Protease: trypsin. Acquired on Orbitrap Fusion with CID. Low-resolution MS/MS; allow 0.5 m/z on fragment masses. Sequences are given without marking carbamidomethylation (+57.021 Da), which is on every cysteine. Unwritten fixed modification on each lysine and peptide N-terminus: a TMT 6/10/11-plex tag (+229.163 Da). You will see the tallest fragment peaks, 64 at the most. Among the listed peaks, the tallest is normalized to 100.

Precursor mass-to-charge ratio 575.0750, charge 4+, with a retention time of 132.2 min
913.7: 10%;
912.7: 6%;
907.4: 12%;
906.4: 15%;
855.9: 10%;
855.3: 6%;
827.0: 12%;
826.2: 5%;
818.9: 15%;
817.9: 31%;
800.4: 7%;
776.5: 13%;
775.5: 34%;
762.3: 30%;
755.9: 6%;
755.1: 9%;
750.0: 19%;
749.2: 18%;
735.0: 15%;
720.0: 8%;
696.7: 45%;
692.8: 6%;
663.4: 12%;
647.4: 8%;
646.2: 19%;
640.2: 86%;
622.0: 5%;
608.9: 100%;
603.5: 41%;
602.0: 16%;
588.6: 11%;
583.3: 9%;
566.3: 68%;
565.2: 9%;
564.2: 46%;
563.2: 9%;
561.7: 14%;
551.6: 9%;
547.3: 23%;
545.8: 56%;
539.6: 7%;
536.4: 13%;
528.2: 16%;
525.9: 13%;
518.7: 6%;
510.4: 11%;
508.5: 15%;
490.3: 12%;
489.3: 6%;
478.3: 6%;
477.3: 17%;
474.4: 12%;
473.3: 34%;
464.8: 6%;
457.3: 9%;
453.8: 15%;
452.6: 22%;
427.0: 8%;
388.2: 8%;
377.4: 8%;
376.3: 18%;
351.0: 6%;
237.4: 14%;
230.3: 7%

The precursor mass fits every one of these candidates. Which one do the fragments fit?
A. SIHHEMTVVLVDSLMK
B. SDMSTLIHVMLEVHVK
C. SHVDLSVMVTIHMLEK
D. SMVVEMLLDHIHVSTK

It is D, SMVVEMLLDHIHVSTK. Match counts for b and y ions: 2 for A, 5 for B, 4 for C and 26 for D.

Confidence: almost certain
Identified fragments:
376.3,y1
457.3,y6(2+)
477.3,y2
478.3,y2 iso1
525.9,y7(2+)
545.8,b12(3+)
547.3,b3
551.6,y12(3+)
564.2,y3
565.2,y3 iso1
583.3,y8(2+)
640.2,y9(2+)
663.4,y4
692.8,b10(2+)
696.7,y10(2+)
762.3,y11(2+)
775.5,b5
776.5,b5 iso1
800.4,y5
817.9,b12(2+)
906.4,b6
913.7,y6